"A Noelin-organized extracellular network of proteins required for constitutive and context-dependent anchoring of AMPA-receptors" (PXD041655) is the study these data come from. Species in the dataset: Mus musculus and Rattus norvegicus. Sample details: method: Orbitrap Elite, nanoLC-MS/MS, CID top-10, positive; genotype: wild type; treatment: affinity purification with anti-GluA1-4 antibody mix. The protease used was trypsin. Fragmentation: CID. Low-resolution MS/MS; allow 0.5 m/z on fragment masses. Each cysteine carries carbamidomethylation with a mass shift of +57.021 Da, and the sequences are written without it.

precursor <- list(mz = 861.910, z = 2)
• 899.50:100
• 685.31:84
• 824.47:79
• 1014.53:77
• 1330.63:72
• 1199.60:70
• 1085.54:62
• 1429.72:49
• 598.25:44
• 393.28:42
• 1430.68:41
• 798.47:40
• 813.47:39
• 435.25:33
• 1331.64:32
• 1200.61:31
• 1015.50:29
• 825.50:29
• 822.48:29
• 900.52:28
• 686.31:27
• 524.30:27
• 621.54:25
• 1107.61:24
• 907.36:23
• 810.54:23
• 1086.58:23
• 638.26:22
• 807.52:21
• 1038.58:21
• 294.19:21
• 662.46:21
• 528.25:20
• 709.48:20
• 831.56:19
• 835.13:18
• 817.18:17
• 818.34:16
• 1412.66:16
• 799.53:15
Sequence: PPVVMNADTLSYCQK (confidence 99%)
PTMs: only the fixed ones
Elemental formula: C74H119N19O24S2
Calculated monoisotopic mass: 1721.8117 Da
Explained intensity: 84%
Backbone bonds with an ion: 11 of 14
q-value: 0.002
Precursor neutral mass: 1721.805 Da
Stretches of unproven order: P2-V3, C13-K15
What each peak is: 435.25 y3, 598.25 y4, 685.31 y5, 798.47 y6, 899.50 y7, 1014.53 y8, 1085.54 y9, 1199.60 y10, 1330.63 y11, 1429.72 y12, 813.47 y14²⁺, 294.19 b3, 393.28 b4, 524.30 b5, 638.26 b6, 709.48 b7, 824.47 b8, 1038.58 b10, 1412.66 y12-NH3, 1107.61 b11-H2O, 686.31 y5 13C, 799.53 y6 13C, 825.50 b8 13C, 900.52 y7 13C, 1015.50 y8 13C, 1086.58 y9 13C, 1200.61 y10 13C, 1331.64 y11 13C, 1430.68 y12 13C